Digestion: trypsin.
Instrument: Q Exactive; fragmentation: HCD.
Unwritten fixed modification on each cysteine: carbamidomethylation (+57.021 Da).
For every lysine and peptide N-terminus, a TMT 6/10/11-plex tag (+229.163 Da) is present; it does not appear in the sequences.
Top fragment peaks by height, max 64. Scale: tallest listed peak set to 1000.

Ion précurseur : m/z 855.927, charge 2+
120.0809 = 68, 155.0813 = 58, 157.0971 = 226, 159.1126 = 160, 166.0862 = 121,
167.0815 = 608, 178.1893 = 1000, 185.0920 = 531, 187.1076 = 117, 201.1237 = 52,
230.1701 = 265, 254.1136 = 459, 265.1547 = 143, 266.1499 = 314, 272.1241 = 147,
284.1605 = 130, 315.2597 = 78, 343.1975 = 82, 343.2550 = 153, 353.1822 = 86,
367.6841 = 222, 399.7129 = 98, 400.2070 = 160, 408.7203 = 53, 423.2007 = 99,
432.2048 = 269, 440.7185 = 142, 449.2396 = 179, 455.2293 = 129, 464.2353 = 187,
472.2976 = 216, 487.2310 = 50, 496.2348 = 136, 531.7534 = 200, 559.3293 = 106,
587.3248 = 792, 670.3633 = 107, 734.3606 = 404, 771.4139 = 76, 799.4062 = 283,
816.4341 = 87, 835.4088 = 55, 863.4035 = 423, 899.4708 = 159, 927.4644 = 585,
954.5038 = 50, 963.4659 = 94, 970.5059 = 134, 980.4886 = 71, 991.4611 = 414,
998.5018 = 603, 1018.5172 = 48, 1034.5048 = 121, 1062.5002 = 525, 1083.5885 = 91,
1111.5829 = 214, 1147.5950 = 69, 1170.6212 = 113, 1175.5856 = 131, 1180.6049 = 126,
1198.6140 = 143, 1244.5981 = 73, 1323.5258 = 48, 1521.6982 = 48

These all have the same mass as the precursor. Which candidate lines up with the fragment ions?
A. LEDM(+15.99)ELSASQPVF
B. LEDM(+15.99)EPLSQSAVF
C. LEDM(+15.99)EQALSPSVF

C

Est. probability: 99%
Ion assignments:
166.0862: y_1+
265.1547: y_2+
449.2396: y_4+
343.2550: b_1+
472.2976: b_2+
587.3248: b_3+
734.3606: b_4+
863.4035: b_5+
991.4611: b_6+
1062.5002: b_7+
1175.5856: b_8+
670.3633: b_4-CH4SO+
799.4062: b_5-CH4SO+
927.4644: b_6-CH4SO+
998.5018: b_7-CH4SO+
1111.5829: b_8-CH4SO+
1198.6140: b_9-CH4SO+
1244.5981: b_9-H2O+
315.2597: a_1+
559.3293: a_3+
835.4088: a_5+
963.4659: a_6+
1034.5048: a_7+
1147.5950: a_8+
254.1136: int(SPS-H2O)
266.1499: int(PSV-H2O)
272.1241: int(SPS)
284.1605: int(PSV)
120.0809: immonium F
230.1701: cleaved tag